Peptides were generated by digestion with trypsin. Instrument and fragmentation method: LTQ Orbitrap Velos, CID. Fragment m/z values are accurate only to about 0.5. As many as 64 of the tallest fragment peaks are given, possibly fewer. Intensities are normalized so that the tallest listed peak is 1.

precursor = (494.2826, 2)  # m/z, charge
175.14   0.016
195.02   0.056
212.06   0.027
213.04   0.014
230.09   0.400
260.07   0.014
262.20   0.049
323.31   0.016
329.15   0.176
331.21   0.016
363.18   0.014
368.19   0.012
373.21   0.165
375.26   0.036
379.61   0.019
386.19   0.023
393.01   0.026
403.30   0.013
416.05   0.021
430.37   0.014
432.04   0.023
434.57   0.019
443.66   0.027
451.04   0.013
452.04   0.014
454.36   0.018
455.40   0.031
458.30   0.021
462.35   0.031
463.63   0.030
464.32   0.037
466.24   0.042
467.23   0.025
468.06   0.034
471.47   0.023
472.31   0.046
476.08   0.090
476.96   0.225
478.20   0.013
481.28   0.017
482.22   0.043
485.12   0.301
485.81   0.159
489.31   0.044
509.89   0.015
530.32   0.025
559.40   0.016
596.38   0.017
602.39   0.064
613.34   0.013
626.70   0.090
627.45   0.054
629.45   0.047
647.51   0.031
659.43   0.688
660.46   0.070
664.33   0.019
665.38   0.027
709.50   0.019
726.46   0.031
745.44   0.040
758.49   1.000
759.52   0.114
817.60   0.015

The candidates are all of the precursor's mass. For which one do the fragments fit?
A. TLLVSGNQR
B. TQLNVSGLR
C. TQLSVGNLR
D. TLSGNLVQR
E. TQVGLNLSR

E fits best.

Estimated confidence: almost certain, 99%
Matched peaks: 212.06 (b2-H2O) | 230.09 (b2) | 262.20 (y2) | 329.15 (b3) | 375.26 (y3) | 386.19 (b4) | 472.31 (y4-NH3) | 482.22 (b5-NH3) | 485.12 (parent-H2O++) | 489.31 (y4) | 602.39 (y5) | 659.43 (y6) | 660.46 (y6 M+1) | 726.46 (b7) | 758.49 (y7) | 759.52 (y7 M+1)